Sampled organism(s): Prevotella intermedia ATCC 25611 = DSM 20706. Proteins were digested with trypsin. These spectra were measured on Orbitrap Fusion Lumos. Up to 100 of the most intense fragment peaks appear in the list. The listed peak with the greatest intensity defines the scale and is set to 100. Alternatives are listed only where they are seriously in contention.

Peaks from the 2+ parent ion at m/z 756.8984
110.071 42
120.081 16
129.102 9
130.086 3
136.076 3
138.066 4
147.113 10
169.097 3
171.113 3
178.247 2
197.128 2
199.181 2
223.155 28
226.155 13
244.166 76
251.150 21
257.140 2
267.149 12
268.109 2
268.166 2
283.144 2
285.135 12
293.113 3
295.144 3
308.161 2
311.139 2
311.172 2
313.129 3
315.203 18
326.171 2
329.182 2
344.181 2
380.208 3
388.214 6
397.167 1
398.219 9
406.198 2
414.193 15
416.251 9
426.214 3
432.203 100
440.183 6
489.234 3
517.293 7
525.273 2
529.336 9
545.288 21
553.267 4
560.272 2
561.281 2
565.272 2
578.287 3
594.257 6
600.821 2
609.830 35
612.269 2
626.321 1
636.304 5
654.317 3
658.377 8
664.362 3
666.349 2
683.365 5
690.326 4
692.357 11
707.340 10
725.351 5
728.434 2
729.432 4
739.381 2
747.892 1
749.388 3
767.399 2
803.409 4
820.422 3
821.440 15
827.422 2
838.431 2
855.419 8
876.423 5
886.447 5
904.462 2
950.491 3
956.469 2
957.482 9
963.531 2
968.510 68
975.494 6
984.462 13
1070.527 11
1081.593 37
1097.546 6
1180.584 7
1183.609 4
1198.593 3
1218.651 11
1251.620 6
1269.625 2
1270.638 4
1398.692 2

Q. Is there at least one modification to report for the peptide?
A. None.

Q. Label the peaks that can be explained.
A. 110.071 imm. H | 120.081 imm. F | 129.102 y1-H2O | 130.086 y1-NH3 | 136.076 imm. Y | 147.113 y1 | 169.097 int AP | 223.155 int HI-CO | 226.155 y2-H2O | 244.166 y2 | 251.150 int HI | 257.140 int FH-CO | 267.149 a2 | 283.144 int FY-CO | 285.135 int FH | 293.113 int YE | 295.144 b2 | 311.139 int FY | 315.203 y3 | 326.171 int ELT-H2O | 344.181 int ELT | 398.219 int FHI | 406.198 int YEL | 414.193 b3-H2O | 416.251 y4 | 432.203 b3 | 440.183 int FYE | 517.293 a4 | 529.336 y5 | 545.288 b4 | 553.267 int IFYE | 561.281 int HIFY | 600.821 y10-H2O^2 | 609.830 y10^2 | 658.377 y6 | 664.362 a5 | 683.365 y11^2 | 692.357 b5 | 747.892 precursor-H2O^2 | 821.440 y7 | 827.422 a6 | 855.419 b6 | 950.491 y8-H2O | 956.469 a7 | 968.510 y8 | 984.462 b7 | 1081.593 y9 | 1097.546 b8 | 1180.584 b9-H2O | 1198.593 b9 | 1218.651 y10 | 1251.620 b10-H2O | 1269.625 b10

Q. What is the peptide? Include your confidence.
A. {"FFHIFYELTAPK": "99%"}